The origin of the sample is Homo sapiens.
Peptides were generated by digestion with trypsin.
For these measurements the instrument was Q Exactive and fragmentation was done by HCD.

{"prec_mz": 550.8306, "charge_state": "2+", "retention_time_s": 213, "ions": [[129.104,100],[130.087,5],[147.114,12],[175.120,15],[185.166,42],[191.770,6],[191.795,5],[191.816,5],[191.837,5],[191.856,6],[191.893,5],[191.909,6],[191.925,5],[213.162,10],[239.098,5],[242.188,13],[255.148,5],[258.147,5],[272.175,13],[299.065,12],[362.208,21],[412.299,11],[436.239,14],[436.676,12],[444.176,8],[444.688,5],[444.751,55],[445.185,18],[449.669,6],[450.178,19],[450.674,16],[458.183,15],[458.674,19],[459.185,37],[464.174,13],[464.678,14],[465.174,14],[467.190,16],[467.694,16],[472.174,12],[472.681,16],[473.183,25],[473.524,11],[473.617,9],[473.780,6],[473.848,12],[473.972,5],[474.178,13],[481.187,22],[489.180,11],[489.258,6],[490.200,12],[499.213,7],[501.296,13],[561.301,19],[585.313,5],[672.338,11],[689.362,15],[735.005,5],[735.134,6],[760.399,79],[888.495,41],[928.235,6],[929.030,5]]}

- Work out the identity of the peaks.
  y1 +K at 147.114 | y3 +SQ at 362.208 | y5 +AQ at 561.301 | y6 +Q at 689.362 | y7 +A at 760.399 | y8 +K at 888.495 | y8^2 at 444.751 | y9^2 +L at 501.296 | b2 +VL at 213.162 | b4 +KA at 412.299 | y1-18 at 129.104 | y1-17 at 130.087 | y2-17 at 258.147 | y6-17 at 672.338 | y8-17^2 at 436.239 | a2 at 185.166

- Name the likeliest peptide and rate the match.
  VLKAQAQSQK
Est. probability: 0.99

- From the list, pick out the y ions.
  y1, y3, y5, y6, y7, y8 and y9.